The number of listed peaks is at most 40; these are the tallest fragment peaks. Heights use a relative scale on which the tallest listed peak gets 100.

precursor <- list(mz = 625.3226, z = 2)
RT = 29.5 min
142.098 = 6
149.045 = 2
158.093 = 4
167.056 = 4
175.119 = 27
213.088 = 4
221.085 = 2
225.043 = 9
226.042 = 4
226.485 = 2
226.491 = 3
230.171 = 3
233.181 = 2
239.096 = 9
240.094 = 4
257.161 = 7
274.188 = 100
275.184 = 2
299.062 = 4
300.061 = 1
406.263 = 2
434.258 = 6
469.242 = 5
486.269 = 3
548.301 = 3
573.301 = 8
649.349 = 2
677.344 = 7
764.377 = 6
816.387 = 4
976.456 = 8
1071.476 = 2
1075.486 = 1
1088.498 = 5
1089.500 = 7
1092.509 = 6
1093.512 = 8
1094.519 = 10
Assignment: (+304.21)-ENESPDVR
Confidence in the match: very strong
Close rivals: none close
Mods: a TMTpro tag on the N-terminus; Monoisotopic mass: 1248.6271 Da; Precursor error: +2.8 ppm; Cleavages seen: 6 of 7; Taxon: Rattus norvegicus; Residues whose order the peaks leave open: P5-D6
Peak identities:
m/z 175.119: y1+
m/z 274.188: y2+
m/z 486.269: y4+
m/z 573.301: y5+
m/z 816.387: y7+
m/z 434.258: b1+
m/z 548.301: b2+
m/z 677.344: b3+
m/z 764.377: b4+
m/z 976.456: b6+
m/z 158.093: y1-NH3+
m/z 257.161: y2-NH3+
m/z 469.242: y4-NH3+
m/z 406.263: a1+
m/z 649.349: a3+
m/z 213.088: int PD

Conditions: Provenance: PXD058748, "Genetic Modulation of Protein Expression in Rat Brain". The sample was sourced from Rattus norvegicus. Sample conditions: material: whole brain. Digestion protease: trypsin. Acquired on Orbitrap Fusion with HCD.